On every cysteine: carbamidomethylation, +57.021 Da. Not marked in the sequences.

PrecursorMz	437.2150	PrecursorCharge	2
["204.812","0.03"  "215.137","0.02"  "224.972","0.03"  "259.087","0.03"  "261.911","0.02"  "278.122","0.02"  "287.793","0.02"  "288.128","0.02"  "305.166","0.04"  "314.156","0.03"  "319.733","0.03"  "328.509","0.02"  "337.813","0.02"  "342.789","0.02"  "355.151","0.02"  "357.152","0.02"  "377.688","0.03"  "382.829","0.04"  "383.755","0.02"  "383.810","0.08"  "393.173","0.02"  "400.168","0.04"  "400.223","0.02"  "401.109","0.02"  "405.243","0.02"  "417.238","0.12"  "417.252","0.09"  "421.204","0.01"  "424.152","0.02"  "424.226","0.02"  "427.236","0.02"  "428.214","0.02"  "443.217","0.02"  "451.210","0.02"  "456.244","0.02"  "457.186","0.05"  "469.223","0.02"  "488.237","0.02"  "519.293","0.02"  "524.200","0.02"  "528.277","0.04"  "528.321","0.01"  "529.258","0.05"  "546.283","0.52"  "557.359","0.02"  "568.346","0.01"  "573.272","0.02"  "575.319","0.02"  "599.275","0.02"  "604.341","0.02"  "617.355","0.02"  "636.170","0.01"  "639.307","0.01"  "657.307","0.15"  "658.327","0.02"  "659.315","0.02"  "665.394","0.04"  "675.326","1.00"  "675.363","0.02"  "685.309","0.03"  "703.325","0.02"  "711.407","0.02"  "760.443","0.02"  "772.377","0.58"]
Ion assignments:
y6-H2O^2 377.688
y3 417.238
precursor-H2O^2 428.214
b4 457.186
internal-PEEI 469.223
y4-H2O 528.277
y4-NH3 529.258
y4 546.283
y5 675.326
y6 772.377
Matches:
1. TPEEIER | very high
Chemical formula: C36H60N10O15 | Calculated monoisotopic mass: 872.4240 Da | Precursor error: -9.7 ppm | Bond coverage: 4 of 6 | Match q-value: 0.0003 | Order not shown by the fragments: I5-R7

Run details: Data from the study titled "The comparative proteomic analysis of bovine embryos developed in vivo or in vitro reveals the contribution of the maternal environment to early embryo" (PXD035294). The sample under study is from Bos taurus. Pools of 4 embryos lysed and digested with trypsin/LysC using the PreOmics iST kit; one embryo equivalent loaded on an Aurora C18 column, 120 min nanoElute gradient, timsTOF Pro PASEF DDA, spectral-count label-free quantification. Enzyme: trypsin. Data were collected on timsTOF.